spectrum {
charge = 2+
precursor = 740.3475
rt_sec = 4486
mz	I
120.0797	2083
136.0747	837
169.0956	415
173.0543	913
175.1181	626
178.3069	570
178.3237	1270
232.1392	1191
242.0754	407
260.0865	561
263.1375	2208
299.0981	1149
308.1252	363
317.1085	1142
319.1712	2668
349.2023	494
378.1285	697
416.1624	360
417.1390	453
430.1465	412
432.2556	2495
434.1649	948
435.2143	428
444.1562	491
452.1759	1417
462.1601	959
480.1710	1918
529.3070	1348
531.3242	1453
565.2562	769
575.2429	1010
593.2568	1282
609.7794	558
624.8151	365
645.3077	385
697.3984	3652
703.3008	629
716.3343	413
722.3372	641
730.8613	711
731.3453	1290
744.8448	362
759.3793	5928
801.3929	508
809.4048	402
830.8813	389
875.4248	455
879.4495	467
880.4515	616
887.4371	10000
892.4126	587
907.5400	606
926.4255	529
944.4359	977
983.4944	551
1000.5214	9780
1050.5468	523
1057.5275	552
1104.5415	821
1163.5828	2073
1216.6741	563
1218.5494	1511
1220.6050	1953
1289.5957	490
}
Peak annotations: 136.0747 immonium Y; 173.0543 b2+; 175.1181 y1+; 232.1392 y2+; 242.0754 b3-H2O+; 260.0865 b3+; 299.0981 b4-H2O+; 308.1252 int SGY; 317.1085 b4+; 319.1712 y3+; 432.2556 y4+; 435.2143 y7-H2O++; 452.1759 a5+; 462.1601 b5-H2O+; 480.1710 b5+; 531.3242 y5+; 565.2562 a6+; 575.2429 b6-H2O+; 593.2568 b6+; 703.3008 b7-H2O+; 731.3453 precursor-H2O++; 759.3793 y6+; 887.4371 y7+; 983.4944 y8-NH3+; 1000.5214 y8+; 1163.5828 y9+; 1220.6050 y10+
Top candidate: DGSGYLQC(nem)VLSGR
Est. probability: 0.99
Mods: N-ethylmaleimide on C8
Chemical formula: C62H98N18O22S
Monoisotopic mass: 1478.6824 Da
Share of listed intensity explained: 65%
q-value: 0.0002
Residues whose order the peaks leave open: D1-G2

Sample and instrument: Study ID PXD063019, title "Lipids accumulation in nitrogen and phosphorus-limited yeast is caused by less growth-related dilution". The study's record names Yarrowia lipolytica and Rhodotorula toruloides. Sample details: strain: IFO0880; material: cells; method: label-free data-dependent acquisition, Orbitrap Fusion Lumos. Proteins were proteolysed with trypsin. Peptides were fragmented with HCD.